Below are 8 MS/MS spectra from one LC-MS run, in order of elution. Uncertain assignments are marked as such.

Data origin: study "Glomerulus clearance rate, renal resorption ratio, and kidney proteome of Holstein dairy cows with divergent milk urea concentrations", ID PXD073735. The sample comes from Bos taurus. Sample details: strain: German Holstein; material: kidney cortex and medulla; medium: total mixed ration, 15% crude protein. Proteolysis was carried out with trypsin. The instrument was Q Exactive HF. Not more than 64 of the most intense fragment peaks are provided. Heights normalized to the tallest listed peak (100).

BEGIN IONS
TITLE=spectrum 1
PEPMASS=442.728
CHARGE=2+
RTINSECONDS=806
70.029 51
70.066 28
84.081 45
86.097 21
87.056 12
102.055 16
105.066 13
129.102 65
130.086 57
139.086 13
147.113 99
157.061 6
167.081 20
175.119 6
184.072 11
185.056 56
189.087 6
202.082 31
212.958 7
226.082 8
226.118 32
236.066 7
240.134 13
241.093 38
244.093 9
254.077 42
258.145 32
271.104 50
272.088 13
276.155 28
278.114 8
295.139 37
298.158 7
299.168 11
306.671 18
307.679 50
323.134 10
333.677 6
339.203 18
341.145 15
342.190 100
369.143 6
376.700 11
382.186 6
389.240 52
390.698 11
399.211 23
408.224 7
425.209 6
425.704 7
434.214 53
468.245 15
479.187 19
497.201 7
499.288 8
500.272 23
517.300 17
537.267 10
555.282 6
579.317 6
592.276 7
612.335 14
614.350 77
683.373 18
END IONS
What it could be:
* SNS(-h2o)PQLEK - fairly confident
Assignments:
147.11	y(1)
276.16	y(2)
389.24	y(3)
517.30	y(4)
614.35	y(5)
307.68	y(5)++
683.37	y(6)
342.19	y(6)++
399.21	y(7)++
202.08	b(2)
271.10	b(3)
129.10	y(1)-H2O
130.09	y(1)-NH3
258.15	y(2)-H2O
499.29	y(4)-H2O
500.27	y(4)-NH3
299.17	y(5)-NH3++
333.68	y(6)-NH3++
390.70	y(7)-NH3++
184.07	b(2)-H2O
185.06	b(2)-NH3
254.08	b(3)-NH3
479.19	b(5)-NH3
592.28	b(6)-NH3
434.21	parent-NH3++
139.09	int(S(-h2o)P-CO)
167.08	int(S(-h2o)P)
226.12	int(PQ)
295.14	int(S(-h2o)PQ)
339.20	int(PQL)
408.22	int(S(-h2o)PQL)
468.25	int(PQLE)
70.07	imm. P
84.08	imm. K-NH3
86.10	imm. L/I
87.06	imm. N
102.06	imm. E

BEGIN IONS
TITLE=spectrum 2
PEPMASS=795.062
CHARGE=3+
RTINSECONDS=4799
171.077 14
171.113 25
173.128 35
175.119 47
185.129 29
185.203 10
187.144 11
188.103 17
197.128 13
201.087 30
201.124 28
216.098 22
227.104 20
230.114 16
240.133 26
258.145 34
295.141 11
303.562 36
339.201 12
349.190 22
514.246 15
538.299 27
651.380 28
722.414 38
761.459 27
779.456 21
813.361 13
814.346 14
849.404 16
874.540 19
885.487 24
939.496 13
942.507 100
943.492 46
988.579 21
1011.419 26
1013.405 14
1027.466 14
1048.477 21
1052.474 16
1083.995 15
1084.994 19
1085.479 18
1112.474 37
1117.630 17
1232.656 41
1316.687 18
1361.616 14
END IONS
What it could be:
* ALEAEPDNPEFNIGYAITVYR picked at isotope +1 - fairly confident
Assignments:
175.12	y(1)
538.30	y(4)
651.38	y(5)
722.41	y(6)
885.49	y(7)
942.51	y(8)
1316.69	y(11)
185.13	b(2)
514.25	b(5)
1048.48	b(10)-H2O

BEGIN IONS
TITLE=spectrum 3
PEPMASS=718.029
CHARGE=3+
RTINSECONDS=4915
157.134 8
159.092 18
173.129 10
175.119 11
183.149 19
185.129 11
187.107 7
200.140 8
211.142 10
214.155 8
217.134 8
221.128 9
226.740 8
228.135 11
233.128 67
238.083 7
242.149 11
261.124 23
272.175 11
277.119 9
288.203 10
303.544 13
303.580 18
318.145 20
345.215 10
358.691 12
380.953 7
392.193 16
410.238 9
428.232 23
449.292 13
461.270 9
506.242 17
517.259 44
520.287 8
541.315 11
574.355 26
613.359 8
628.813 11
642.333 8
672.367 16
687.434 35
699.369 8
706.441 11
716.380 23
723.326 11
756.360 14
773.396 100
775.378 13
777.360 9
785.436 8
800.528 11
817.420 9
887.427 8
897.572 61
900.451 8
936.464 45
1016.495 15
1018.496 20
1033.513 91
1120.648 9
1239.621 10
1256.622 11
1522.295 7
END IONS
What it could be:
* WLQLFEGSGVPYGPINNMK picked at isotope +2 - confident
Assignments:
392.19	y(3)
506.24	y(4)
716.38	y(6)
358.69	y(6)++
773.40	y(7)
936.46	y(8)
1033.51	y(9)
517.26	y(9)++
428.23	b(3)
541.32	b(4)
817.42	b(6)
1018.50	b(9)
261.12	y(2)-NH3
756.36	y(7)-NH3
1016.50	y(9)-NH3
723.33	y(14)-NH3++
272.18	a(2)
183.15	int(PI-CO)
200.14	int(IN-CO)
211.14	int(PI)
214.16	int(LQ-CO)
228.14	int(IN)
242.15	int(LQ)
277.12	int(FE)
318.15	int(PYG)
159.09	imm. W

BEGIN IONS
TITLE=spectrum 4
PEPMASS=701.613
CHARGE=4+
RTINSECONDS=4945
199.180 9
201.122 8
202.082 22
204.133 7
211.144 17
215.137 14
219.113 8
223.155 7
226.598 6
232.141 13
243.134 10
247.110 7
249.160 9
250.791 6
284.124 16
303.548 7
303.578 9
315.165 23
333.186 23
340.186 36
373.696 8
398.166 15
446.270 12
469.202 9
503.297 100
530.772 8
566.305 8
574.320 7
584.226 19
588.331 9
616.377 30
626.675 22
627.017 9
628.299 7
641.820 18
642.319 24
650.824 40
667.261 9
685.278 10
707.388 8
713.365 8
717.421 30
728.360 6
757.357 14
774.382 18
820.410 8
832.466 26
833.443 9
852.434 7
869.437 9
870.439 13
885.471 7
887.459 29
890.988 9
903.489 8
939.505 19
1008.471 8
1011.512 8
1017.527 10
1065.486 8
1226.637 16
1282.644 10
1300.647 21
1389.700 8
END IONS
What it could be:
* SNLVGM(ox)GVIPLEYLPGENADTLGLTGR picked at isotope +1 - confident
Assignments:
232.14	y(2)
333.19	y(3)
446.27	y(4)
503.30	y(5)
616.38	y(6)
717.42	y(7)
832.47	y(8)
903.49	y(9)
1017.53	y(10)
1300.65	y(13)
650.82	y(13)++
202.08	b(2)
315.17	b(3)
774.38	b(8)
887.46	b(9)
1226.64	b(12)
1389.70	b(13)
885.47	y(9)-H2O
1282.64	y(13)-H2O
641.82	y(13)-H2O++
642.32	y(13)-NH3++
757.36	b(8)-NH3
870.44	b(9)-NH3
211.14	int(IP)
215.14	int(TL)
243.13	int(LE)
284.12	int(PGE)
340.19	int(PLE)
398.17	int(PGEN)
469.20	int(PGENA)
584.23	int(PGENAD)

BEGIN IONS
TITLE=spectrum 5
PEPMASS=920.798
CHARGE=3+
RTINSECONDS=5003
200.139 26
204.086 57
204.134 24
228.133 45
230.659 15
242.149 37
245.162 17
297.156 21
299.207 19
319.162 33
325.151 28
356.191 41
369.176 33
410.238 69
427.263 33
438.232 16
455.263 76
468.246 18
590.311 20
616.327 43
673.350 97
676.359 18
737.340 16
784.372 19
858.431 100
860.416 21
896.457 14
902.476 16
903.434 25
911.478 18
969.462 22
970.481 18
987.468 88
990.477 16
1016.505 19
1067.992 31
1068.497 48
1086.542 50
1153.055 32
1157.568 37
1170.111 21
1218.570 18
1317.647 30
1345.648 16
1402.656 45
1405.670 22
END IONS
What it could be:
* GGIQVPGVDVSSFLGGMAVEGQGPSLDGK picked at isotope +2 - fairly confident
Assignments:
204.13	y(2)
319.16	y(3)
616.33	y(6)
673.35	y(7)
858.43	y(9)
987.47	y(10)
1086.54	y(11)
1157.57	y(12)
1345.65	y(14)
1402.66	y(15)
228.13	b(3)
356.19	b(4)
455.26	b(5)
784.37	y(8)-NH3
969.46	y(10)-H2O
438.23	b(5)-NH3
200.14	a(3)
427.26	a(5)
242.15	int(IQ)
369.18	int(PGVD)
468.25	int(PGVDV)

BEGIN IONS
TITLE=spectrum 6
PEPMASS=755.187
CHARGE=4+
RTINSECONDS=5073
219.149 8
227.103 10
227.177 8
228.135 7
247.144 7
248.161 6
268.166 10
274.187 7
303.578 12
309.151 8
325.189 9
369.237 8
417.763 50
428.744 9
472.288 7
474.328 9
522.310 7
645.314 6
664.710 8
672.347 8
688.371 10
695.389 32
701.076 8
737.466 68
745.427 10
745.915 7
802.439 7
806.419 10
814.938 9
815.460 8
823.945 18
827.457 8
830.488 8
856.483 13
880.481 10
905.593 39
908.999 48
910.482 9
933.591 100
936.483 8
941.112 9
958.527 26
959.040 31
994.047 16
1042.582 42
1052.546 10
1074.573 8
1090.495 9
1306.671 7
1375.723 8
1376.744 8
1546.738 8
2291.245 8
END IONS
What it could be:
* LVSRPALPVPAVGIGTIHLQQHEEILTK picked at isotope +1 - fairly confident
Assignments:
248.16	y(2)
474.33	y(4)
1375.72	y(11)
688.37	y(11)++
823.95	y(14)++
880.48	y(15)++
909.00	y(16)++
958.53	y(17)++
994.05	y(18)++
1042.58	y(19)++
695.39	y(19)+++
737.47	b(7)
369.24	b(7)++
417.76	b(8)++
933.59	b(9)
814.94	y(14)-H2O++
905.59	a(9)
227.18	int(IL)
228.14	int(AVG)
268.17	int(VPA)
325.19	int(PAVG)

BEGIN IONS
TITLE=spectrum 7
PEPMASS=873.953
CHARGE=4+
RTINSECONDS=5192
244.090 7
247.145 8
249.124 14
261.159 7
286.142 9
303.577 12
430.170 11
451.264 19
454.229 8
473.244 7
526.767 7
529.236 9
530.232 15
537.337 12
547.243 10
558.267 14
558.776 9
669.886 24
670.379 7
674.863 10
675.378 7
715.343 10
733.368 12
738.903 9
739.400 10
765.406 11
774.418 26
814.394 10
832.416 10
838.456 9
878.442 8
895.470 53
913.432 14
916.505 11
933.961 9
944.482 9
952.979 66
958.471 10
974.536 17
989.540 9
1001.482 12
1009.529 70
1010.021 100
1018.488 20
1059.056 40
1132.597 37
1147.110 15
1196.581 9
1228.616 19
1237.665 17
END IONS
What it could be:
* EGFNVSVVADPLFVLDNQAQAFRPLTPDIYR picked at isotope +1 - fairly confident
Assignments:
451.26	y(3)
974.54	y(8)
674.86	y(11)++
738.90	y(12)++
774.42	y(13)++
838.46	y(14)++
895.47	y(15)++
952.98	y(16)++
1009.53	y(17)++
1059.06	y(18)++
1132.60	y(19)++
1237.67	y(21)++
547.24	b(5)
832.42	b(8)
1018.49	b(10)
1228.62	b(12)
765.41	y(13)-H2O++
944.48	y(16)-NH3++
430.17	b(4)-H2O
529.24	b(5)-H2O
530.23	b(5)-NH3
715.34	b(7)-H2O
814.39	b(8)-H2O
247.15	int(FV)
261.16	int(LF)
286.14	int(VAD)
739.40	y(12)++ M+1

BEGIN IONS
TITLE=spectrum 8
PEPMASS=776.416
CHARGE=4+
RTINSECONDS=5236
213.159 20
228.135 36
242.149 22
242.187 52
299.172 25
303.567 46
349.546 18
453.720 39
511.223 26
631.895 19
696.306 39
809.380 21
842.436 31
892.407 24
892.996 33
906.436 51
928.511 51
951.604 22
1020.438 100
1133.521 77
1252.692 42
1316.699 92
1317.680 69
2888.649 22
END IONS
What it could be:
* IHQSFYDELLAGGILKPLISPIDGM(ox)VMK picked at isotope +1 - tentative
* IHQSFYDELLAGGILKPLISPIDGMVM(ox)K picked at isotope +1 - doubtful
The site of the modification is ambiguous.
Assignments, assuming the first:
696.31	y(6)
809.38	y(7)
906.44	y(8)
453.72	y(8)++
1316.70	y(12)
893.00	y(17)++
928.51	y(18)++
1020.44	b(8)
1133.52	b(9)
842.44	y(8)-CH4SO
1252.69	b(23)-NH3++
228.14	int(GGI)
242.15	int(LAG)
242.19	int(LK)